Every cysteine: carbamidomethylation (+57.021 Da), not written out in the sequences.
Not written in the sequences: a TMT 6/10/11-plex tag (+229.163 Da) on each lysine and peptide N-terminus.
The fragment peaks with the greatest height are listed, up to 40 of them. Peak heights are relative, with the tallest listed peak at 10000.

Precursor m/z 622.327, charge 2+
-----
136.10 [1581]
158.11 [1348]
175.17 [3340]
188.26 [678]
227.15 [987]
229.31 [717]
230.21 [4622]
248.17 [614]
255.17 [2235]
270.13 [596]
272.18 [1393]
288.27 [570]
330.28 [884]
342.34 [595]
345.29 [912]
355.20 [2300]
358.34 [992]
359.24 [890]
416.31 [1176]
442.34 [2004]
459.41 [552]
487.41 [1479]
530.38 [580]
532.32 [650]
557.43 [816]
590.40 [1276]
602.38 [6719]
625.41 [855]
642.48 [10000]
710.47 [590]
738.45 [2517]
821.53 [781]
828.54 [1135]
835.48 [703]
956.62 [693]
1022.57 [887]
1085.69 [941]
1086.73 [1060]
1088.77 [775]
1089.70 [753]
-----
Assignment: QEDPEQLR
Estimated probability: 99%
Molecular formula: C49[13C]4H87N14[15N]O19
Calculated monoisotopic mass: 1242.6407 Da
Bond coverage: 6 of 7
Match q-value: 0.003
Taxon: Homo sapiens
Precursor neutral mass: 1242.639 Da
Residues the ladder does not order: P4-E5
Identified fragments: 175.17 -> y1, 288.27 -> y2, 416.31 -> y3, 642.48 -> y5, 358.34 -> b1, 487.41 -> b2, 602.38 -> b3, 828.54 -> b5, 956.62 -> b6, 158.11 -> y1-NH3, 625.41 -> y5-NH3, 330.28 -> a1, 459.41 -> a2

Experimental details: Biological source: Homo sapiens. Protease: trypsin. The fragmentation method was HCD, and the measurements were made on Orbitrap Fusion. Low-resolution MS/MS; allow 0.5 m/z on fragment masses.